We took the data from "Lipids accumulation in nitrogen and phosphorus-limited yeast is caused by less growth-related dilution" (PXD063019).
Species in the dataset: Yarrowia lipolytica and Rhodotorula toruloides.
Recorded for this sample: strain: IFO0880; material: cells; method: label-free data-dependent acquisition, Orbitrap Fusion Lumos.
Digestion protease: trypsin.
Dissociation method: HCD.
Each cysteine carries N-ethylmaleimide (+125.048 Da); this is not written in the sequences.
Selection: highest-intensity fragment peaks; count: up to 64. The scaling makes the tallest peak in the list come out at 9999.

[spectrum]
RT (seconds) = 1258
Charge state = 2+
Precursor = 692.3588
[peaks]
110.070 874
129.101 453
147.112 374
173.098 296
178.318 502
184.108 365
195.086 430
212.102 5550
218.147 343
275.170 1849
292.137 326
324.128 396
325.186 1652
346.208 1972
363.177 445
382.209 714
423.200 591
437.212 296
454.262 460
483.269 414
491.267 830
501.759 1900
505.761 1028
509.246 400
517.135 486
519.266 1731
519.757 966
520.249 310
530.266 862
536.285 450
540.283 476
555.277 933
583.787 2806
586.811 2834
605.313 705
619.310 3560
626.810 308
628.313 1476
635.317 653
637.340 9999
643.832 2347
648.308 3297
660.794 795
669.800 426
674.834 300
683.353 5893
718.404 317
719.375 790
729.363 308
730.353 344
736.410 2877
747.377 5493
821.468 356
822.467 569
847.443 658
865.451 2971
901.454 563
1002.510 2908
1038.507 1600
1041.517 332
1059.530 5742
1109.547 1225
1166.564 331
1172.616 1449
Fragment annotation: immonium H (110.07), y1-H2O (129.10), y1 (147.11), a2 (184.11), int GH (195.09), b2 (212.10), y2 (218.15), y3 (275.17), int PGH (292.14), int GHE (324.13), b3 (325.19), y4 (346.21), int PGHA (363.18), b4 (382.21), int GHEV (423.20), int IGHE (437.21), y5 (483.27), y10^2 (501.76), b5 (519.27), b10^2 (519.76), y11^2 (530.27), y6 (540.28), b11^2 (555.28), b12^2 (583.79), y12^2 (586.81), b13^2 (619.31), y13-NH3^2 (635.32), y7 (637.34), y13^2 (643.83), b6 (648.31), prec-H2O^2 (683.35), y8-NH3 (719.38), b7-H2O (729.36), b7-NH3 (730.35), y8 (736.41), b7 (747.38), y9-H2O (847.44), y9 (865.45), b9 (901.45), y10 (1002.51), b10 (1038.51), y11-H2O (1041.52), y11 (1059.53), b11 (1109.55), b12 (1166.56), y12 (1172.62)
ID: PNIGHEVPGHAGAK [99%]
Formula: C60H94N20O18
Precursor error: -1.8 ppm
Bonds covered: 13 of 13
Neutral mass: 1382.703 Da
Termini: one end was not made by the enzyme
Residues the ladder does not order: none